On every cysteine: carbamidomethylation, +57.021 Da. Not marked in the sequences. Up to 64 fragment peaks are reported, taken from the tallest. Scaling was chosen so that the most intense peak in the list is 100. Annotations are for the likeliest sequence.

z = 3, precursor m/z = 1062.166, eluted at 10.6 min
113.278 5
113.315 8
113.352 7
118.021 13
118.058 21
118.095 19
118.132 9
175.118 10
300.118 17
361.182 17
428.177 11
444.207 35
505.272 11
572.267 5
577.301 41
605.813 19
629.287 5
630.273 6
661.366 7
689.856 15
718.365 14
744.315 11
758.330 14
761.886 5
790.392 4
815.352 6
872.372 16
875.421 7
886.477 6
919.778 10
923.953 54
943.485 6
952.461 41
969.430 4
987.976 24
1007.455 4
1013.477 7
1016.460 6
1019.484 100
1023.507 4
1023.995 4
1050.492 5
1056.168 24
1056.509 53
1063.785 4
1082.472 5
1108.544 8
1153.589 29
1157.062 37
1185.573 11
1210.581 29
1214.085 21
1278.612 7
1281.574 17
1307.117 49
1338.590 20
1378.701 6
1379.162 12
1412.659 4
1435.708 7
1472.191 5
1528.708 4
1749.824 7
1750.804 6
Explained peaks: no ion series assigned
Peptide matches: no peptide assigned

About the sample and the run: The sample comes from Rattus norvegicus. Experimental condition: material: decellularized polycaprolactone fiber reinforced biotube. Digestion enzyme: trypsin. Spectra were recorded on Orbitrap Fusion using HCD fragmentation.